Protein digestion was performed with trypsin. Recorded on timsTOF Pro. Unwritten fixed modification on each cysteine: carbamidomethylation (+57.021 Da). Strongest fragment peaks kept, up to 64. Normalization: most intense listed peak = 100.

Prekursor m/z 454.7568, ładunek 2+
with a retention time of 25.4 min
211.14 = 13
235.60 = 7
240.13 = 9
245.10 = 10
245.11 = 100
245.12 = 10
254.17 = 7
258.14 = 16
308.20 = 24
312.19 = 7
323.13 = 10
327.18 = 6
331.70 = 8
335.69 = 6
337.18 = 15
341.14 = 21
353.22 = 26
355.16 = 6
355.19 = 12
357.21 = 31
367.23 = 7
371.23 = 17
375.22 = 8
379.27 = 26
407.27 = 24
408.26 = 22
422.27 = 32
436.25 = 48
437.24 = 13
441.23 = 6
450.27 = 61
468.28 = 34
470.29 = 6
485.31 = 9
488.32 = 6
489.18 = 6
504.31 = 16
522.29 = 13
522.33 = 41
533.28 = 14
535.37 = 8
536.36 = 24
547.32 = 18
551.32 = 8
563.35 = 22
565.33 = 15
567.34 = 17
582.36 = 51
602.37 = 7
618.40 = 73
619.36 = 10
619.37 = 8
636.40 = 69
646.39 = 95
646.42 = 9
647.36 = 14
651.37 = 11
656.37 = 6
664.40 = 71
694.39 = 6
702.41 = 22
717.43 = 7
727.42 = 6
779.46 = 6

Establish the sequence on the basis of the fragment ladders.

In neutral form, the 2+ precursor at m/z 454.7568 has a mass of 907.499 Da.

y series, read from the C-terminus, starting from water plus a proton (19.018):
y2 245.11: +226.09 = possibly E + P
y4 441.23: +196.12 = possibly P + V
y6 651.37: +210.14 = possibly L/I + P
y7 779.46: +128.09 = K
Last y ion to MH+: 129.05 = E

b series, read from the N-terminus, beginning at a proton (1.007):
b2 258.14: +257.13 = possibly A + W, or E + K, or R + T
b3 355.19: +97.05 = P
b4 468.28: +113.09 = L/I
b5 565.33: +97.05 = P
b6 664.40: +99.07 = V
From the last b ion up to MH+ less water: 226.10 = possibly E + P

These steps get as far as EKPLPV(226.09 Da), leaving the gaps open. I and L are not distinguished.

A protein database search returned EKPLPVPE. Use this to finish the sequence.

- PE: calculated 226.095, observed 226.09
Whole peptide: calculated 907.501 Da, measured 907.499.

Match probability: 0.99
Assignments:
b2-H2O	240.13
y2	245.11
b2	258.14
PLP internal	308.20
b3-H2O	337.18
b3	355.19
y4	441.23
b4-H2O	450.27
b4	468.28
PLPVP internal	504.31
b5-H2O	547.32
b5	565.33
a6	636.40
b6-H2O	646.39
b6-NH3	647.36
y6	651.37
b6	664.40
y7	779.46